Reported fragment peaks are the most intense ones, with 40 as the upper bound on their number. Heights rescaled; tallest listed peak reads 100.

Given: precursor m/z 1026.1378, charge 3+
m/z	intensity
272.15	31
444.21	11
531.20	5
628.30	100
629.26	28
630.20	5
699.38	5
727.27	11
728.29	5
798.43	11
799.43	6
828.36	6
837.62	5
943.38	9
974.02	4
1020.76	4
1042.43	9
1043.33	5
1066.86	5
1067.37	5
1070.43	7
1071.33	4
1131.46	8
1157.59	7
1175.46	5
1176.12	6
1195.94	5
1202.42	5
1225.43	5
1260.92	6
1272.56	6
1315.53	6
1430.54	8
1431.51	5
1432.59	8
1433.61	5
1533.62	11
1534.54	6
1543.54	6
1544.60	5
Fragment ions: 628.30 -> y(6) or b(6); 727.27 -> y(7); 1533.62 -> y(15); 798.43 -> y(8); 444.21 -> y(4); 943.38 -> b(9); 1042.43 -> b(10); 1131.46 -> b(21)-NH3++ or b(21)-H2O++; 1432.59 -> y(14); 1430.54 -> b(13); 1070.43 -> y(11); 1157.59 -> y(12); 828.36 -> b(8); 1315.53 -> b(12); 1543.54 -> b(14); 1534.54 -> y(15) isotope; 1272.56 -> y(13); 799.43 -> y(8) isotope; 1175.46 -> b(22)++; 1544.60 -> b(14) isotope; 1433.61 -> y(14) isotope; 699.38 -> b(7); 1431.51 -> b(13) isotope; 728.29 -> y(7) isotope; 1043.33 -> b(10) isotope; 1202.42 -> b(11); 531.20 -> y(5); 1066.86 -> b(20)-H2O++; 1071.33 -> y(11) isotope
Putative peptide: GREDAVAEDVC[Carbamidomethyl]IDLTC[Carbamidomethyl]DSGSQAVPSPATR
Chance of being right: 0.99
Competing matches: nothing close
Precursor error: +1.4 ppm; Bonds covered: 16 of 28; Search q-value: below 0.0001; Order not shown by the fragments: G1-A7, G19-Q21, V23-P24, P26-R29

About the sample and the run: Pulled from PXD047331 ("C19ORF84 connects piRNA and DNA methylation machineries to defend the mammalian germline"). Source species: Mus musculus. Protease for the digest: trypsin. Fragmentation was carried out by HCD, with Orbitrap Fusion Lumos as the instrument. Fragment tolerance: 0.5 m/z.